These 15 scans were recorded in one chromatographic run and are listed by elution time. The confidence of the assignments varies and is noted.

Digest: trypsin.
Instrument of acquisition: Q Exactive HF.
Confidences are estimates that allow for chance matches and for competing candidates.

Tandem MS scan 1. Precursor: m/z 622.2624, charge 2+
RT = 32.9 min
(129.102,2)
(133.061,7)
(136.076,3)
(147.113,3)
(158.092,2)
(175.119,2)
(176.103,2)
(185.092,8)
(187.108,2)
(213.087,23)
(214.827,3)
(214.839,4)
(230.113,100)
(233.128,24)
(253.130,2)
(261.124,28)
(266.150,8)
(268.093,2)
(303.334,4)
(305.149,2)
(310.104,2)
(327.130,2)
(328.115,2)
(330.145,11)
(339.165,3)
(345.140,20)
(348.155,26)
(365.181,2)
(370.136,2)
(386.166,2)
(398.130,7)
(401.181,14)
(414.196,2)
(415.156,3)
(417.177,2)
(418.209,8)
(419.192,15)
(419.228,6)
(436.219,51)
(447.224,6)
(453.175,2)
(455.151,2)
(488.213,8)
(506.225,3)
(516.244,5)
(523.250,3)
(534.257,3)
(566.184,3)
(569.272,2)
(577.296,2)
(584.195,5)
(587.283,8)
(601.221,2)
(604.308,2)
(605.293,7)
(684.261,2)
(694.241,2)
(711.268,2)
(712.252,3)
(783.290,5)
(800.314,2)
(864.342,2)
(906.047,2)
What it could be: unidentified

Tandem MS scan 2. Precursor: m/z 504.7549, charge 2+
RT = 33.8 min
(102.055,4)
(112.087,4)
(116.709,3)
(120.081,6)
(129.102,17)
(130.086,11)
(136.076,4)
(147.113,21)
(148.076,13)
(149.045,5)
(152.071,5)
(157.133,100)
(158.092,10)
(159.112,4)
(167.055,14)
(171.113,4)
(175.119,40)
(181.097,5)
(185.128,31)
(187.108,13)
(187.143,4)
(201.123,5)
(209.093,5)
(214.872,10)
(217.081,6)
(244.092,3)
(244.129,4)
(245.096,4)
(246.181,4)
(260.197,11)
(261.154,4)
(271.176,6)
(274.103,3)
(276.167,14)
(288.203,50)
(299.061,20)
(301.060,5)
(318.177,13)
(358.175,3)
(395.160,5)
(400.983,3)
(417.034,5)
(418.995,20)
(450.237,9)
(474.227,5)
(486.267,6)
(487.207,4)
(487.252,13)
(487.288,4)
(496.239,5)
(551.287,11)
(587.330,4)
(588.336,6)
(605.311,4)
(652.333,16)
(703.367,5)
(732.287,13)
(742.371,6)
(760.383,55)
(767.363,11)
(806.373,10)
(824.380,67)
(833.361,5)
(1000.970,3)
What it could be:
* ALGDTTGM[Oxidation]VK, probability 99%
Modifications: oxidation on M8 | Calculated mass: 1007.4957 Da
Identified fragments:
a2 157.133
y8 824.380
y8-CH4SO 760.383
b2 185.128
y1 147.113
y1-H2O 129.102
y6 652.333
y7 767.363
y1-NH3 130.086
y5 551.287
y8-H2O 806.373
y4 450.237
y6-CH4SO 588.336
precursor-NH3^2 496.239
y7-CH4SO 703.367
y5-CH4SO 487.288
y2 246.181
internal GDT 274.103

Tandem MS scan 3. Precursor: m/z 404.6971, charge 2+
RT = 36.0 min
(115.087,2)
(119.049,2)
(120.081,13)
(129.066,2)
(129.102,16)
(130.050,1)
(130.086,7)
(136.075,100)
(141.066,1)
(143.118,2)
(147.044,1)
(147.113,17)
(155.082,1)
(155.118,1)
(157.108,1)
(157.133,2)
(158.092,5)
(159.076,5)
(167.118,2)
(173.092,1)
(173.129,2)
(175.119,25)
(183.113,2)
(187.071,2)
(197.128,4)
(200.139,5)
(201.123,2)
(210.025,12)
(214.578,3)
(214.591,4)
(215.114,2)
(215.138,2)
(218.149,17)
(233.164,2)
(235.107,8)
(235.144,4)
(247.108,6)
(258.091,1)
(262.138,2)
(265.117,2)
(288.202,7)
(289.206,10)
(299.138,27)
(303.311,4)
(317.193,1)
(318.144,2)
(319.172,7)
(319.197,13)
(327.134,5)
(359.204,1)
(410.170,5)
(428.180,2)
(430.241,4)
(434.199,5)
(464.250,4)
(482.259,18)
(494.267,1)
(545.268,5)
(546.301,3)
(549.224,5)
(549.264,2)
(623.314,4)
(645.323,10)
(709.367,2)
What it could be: no confident match

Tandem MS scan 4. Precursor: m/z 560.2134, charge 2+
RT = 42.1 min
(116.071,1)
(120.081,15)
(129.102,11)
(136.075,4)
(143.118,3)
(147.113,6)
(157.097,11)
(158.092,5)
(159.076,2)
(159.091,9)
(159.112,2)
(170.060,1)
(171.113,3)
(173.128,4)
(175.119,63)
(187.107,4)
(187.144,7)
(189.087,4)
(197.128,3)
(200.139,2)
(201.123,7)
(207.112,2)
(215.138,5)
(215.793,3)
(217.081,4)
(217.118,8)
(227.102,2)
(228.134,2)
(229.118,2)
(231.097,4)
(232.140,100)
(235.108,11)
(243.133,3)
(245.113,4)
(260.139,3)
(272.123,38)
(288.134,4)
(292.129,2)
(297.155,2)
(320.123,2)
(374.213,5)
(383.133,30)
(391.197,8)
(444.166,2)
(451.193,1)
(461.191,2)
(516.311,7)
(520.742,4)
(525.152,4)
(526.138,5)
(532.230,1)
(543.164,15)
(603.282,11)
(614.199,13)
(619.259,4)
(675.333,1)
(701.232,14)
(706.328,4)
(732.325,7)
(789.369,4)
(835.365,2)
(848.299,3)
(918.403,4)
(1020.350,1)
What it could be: unknown

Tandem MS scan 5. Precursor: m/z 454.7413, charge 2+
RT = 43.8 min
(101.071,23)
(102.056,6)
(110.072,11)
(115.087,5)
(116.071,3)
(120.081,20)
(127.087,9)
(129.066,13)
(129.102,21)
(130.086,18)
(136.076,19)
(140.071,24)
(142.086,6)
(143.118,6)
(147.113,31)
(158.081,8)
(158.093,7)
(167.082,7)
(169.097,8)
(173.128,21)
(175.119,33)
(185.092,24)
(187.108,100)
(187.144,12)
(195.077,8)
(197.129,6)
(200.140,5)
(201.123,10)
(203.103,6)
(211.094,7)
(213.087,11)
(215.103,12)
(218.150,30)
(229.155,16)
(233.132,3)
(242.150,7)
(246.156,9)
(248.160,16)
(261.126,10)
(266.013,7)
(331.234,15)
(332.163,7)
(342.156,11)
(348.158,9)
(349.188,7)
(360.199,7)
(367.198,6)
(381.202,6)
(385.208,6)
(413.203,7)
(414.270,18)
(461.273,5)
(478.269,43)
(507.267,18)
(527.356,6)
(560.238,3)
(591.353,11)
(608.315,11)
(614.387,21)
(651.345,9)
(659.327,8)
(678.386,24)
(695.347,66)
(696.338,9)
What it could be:
* ETSIM[Oxidation]IAK, probability 99%
Modifications: oxidation on M5 | Calculated mass: 907.4685 Da
Identified fragments:
y4 478.269
y1 147.113
y2 218.150
y6 678.386
y1-H2O 129.102
y6-CH4SO 614.387
y4-CH4SO 414.270
y1-NH3 130.086
y3 331.234
b2-H2O 213.087
y5 591.353
y2-NH3 201.123
internal SIM[Oxidation] 348.158
b4-H2O 413.203
internal M[Oxidation]IA 332.163
y5-CH4SO 527.356
a2 203.103
a1 102.056
y2-H2O 200.140
b5-H2O 560.238

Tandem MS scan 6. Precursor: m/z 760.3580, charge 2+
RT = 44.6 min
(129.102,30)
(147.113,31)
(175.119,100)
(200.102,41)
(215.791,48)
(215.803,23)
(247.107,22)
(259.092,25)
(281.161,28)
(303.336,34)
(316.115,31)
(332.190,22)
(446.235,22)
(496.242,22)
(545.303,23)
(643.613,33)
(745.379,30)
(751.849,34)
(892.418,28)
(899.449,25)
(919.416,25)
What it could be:
* QAVEEAM[Oxidation]AEVNNAK, probability 95%
Modifications: oxidation on M7 | Calculated mass: 1518.6984 Da
Identified fragments:
b2 200.102
precursor-NH3^2 751.849
y1 147.113
y1-H2O 129.102
y7 745.379
b3-H2O 281.161
y8 892.418
y5 545.303
y3 332.190
y4 446.235

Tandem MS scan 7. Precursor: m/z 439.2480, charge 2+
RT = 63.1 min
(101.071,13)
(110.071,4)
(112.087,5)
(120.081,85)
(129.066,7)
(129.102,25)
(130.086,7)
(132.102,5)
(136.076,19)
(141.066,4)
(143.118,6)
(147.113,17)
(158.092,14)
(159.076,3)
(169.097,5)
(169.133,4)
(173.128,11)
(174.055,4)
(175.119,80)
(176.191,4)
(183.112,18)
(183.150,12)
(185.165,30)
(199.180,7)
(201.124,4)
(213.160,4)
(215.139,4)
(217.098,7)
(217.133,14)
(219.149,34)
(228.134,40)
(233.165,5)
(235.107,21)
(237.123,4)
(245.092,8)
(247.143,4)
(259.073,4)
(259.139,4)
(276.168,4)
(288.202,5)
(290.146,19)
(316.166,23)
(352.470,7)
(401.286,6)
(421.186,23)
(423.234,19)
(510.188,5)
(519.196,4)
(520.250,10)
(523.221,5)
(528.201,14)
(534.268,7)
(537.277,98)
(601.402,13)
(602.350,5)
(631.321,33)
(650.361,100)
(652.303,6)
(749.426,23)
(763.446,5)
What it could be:
* GAVINFTR, probability 95%
Modifications: none | Calculated mass: 876.4818 Da
Identified fragments:
y5 650.361
y4 537.277
imm F 120.081
y1 175.119
b3 228.134
internal VI-CO 185.165
y6 749.426
y3 423.234
y1-NH3 158.092
a2 101.071
y4-NH3 520.250
b2 129.066
imm R-NH3 112.087
internal VI 213.160
y2-NH3 259.139
y2 276.168

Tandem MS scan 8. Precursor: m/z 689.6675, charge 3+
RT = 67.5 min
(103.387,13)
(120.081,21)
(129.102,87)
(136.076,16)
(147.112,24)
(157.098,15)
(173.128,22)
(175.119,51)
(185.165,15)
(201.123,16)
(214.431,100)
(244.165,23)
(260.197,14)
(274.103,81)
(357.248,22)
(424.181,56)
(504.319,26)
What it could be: no peptide assigned

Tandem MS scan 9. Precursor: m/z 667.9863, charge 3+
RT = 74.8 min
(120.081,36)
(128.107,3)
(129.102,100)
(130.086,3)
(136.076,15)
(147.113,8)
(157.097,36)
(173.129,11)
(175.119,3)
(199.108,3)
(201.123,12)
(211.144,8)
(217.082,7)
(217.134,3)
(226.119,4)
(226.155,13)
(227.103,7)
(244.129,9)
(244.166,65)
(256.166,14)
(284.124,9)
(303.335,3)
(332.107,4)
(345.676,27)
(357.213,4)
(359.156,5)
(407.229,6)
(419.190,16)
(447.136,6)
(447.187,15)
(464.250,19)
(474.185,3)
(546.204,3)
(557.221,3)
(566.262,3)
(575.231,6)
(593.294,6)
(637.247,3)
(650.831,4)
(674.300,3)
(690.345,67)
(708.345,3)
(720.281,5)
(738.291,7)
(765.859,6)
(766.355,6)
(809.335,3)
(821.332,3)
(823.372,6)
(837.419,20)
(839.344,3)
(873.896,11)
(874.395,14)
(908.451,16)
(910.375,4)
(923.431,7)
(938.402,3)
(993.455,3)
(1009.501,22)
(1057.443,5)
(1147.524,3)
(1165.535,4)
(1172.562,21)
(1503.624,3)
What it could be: unidentified

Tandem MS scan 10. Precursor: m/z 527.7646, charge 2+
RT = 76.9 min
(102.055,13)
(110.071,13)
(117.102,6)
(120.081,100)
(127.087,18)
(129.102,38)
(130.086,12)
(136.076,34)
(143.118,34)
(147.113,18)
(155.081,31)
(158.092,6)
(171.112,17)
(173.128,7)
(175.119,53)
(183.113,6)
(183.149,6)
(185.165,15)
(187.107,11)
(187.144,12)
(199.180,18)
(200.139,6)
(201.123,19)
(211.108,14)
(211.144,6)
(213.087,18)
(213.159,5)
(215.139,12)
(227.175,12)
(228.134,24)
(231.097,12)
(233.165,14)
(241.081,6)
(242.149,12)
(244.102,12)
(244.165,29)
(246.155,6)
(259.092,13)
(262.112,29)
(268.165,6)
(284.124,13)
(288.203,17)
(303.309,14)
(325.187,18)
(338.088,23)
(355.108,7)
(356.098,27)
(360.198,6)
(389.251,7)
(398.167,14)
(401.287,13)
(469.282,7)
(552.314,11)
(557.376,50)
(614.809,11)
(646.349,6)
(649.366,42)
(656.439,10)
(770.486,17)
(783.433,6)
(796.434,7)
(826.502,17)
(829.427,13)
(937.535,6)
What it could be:
* EEFPYTIR, probability 95%
Modifications: none | Calculated mass: 1053.5131 Da
Identified fragments:
imm F 120.081
y1 175.119
y5 649.366
imm Y 136.076
y5^2 325.187
y2 288.203
a1 102.055
b2 259.092
a2 231.097
y4 552.314
y6 796.434
y3 389.251
y1-NH3 158.092
b2-H2O 241.081

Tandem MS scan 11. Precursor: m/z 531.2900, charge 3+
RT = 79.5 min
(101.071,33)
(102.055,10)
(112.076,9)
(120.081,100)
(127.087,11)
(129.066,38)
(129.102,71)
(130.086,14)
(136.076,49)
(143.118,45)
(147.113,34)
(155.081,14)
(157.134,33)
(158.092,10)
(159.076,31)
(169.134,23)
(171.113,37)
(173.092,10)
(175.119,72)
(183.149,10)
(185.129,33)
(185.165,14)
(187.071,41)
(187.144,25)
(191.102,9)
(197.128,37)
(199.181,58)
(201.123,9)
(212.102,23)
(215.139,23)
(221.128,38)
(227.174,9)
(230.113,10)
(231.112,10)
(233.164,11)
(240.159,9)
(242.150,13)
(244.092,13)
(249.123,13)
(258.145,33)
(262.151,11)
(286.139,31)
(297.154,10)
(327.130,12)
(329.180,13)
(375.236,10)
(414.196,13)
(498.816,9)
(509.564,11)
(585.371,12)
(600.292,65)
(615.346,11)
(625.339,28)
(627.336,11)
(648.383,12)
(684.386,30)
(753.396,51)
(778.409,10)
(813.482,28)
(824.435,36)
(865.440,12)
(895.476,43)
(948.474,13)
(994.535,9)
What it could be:
* GADGLIAVAAGAGGHAGVK, probability 99%
Modifications: none | Calculated mass: 1590.8478 Da
Identified fragments:
y1-H2O 129.102
y9 753.396
y11 895.476
b2 129.066
y10 824.435
y1 147.113
a2 101.071
y7 625.339
y1-NH3 130.086
b3 244.092
b5 414.196
y12 994.535

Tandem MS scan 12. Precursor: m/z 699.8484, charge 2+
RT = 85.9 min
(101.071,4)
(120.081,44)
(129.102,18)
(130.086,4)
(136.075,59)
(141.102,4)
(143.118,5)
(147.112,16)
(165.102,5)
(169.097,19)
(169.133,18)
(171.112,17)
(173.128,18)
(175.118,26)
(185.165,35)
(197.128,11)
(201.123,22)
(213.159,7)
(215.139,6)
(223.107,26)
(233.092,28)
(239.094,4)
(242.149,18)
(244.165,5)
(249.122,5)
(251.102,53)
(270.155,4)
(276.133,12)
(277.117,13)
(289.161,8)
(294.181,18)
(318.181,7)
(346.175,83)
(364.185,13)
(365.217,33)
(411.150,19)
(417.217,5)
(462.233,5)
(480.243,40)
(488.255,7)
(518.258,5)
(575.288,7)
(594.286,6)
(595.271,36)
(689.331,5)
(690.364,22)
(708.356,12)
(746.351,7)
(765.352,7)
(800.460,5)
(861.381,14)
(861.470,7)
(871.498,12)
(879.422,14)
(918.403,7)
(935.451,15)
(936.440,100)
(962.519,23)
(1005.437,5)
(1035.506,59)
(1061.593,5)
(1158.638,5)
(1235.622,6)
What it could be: unidentified

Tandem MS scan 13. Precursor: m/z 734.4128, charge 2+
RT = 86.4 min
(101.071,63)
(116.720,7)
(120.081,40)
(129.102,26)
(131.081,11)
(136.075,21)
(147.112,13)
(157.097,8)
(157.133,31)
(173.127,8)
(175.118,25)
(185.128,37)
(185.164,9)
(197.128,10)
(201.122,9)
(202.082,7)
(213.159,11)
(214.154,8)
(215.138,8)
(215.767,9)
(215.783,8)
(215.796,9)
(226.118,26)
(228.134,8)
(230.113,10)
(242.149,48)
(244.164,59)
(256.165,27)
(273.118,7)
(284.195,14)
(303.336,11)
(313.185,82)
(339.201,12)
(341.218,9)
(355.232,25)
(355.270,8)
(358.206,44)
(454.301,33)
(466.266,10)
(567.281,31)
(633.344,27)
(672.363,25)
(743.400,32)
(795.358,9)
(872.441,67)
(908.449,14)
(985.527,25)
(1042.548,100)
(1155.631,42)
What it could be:
* ALQLGIEASNINPK, probability 99%
Modifications: none | Calculated mass: 1466.8093 Da
Identified fragments:
y10 1042.548
b3 313.185
y8 872.441
imm Q 101.071
y2 244.164
internal LQ 242.149
y3 358.206
y11 1155.631
b2 185.128
y7 743.400
a2 157.133
y12-H2O^2 633.344
y1-H2O 129.102
internal LQL 355.232
y6 672.363
y9 985.527
internal LGI 284.195
y1 147.112
b5-NH3 466.266
internal LQ-CO 214.154
internal NI 228.134
internal SN 202.082
internal ASN 273.118

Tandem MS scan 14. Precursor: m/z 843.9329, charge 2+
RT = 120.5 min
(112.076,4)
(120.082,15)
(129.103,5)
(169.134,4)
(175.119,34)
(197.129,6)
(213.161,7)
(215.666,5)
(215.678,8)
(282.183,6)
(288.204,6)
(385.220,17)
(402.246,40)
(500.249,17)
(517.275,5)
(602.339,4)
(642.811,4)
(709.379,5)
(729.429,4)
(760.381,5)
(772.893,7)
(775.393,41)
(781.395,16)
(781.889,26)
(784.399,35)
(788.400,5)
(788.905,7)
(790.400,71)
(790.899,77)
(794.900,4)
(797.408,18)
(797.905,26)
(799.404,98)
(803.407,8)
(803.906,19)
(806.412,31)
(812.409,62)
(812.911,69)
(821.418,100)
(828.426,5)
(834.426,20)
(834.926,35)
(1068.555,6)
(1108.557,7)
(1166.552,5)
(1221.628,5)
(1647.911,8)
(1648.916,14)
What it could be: none found

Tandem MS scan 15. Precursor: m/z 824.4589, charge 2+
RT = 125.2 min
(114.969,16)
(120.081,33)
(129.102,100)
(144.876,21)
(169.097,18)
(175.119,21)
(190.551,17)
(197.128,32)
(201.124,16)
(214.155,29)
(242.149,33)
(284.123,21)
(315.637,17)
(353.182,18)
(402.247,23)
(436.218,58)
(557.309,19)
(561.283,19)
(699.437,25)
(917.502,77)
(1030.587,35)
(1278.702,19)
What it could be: none found